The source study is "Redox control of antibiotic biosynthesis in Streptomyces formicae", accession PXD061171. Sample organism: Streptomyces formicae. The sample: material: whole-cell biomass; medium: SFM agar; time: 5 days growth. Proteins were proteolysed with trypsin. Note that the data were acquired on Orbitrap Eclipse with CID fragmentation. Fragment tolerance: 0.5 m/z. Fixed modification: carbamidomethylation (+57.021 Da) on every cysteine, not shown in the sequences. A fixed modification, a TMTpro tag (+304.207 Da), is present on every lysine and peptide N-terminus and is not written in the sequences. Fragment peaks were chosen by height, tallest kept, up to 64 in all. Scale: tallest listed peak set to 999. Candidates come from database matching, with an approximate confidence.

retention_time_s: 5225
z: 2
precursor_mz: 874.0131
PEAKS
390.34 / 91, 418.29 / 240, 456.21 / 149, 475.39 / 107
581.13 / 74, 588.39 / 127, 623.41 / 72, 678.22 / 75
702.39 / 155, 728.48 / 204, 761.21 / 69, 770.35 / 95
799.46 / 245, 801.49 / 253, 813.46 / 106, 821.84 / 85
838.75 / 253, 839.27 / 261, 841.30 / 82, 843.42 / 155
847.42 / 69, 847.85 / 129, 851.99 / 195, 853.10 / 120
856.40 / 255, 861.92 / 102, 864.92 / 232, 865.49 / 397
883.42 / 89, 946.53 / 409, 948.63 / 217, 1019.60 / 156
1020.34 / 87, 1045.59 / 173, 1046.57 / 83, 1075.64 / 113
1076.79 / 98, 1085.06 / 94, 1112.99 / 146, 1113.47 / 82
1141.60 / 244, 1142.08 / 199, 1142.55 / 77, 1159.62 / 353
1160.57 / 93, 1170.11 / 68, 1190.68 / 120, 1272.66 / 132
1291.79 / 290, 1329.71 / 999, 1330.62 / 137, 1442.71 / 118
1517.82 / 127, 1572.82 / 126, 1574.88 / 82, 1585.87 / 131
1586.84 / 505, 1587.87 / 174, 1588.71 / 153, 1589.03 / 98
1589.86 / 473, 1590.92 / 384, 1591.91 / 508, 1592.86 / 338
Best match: LGLNVFAGNTPALR
Match probability: 0.99
Modifications: only the fixed ones
Molecular formula: C73[13C]7H132N20[15N]2O21
Monoisotopic mass: 1746.0113 Da
Cleavages seen: 10 of 13
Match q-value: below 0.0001
Explained peaks:
m/z 1329.71: y13
m/z 946.53: y9
m/z 865.49: precursor-H2O 2+
m/z 1159.62: y11
m/z 1291.79: b10
m/z 801.49: b5
m/z 799.46: y8
m/z 1141.60: y11-H2O
m/z 418.29: b1
m/z 948.63: b6
m/z 728.48: y7
m/z 1045.59: y10
m/z 1019.60: b7
m/z 702.39: b4
m/z 456.21: y4
m/z 1330.62: y13 13C
m/z 1272.66: y12
m/z 588.39: b3
m/z 1572.82: b13
m/z 1190.68: b9
m/z 1442.71: b12-NH3
m/z 475.39: b2
m/z 1160.57: y11 13C
m/z 390.34: a1
m/z 1046.57: y10 13C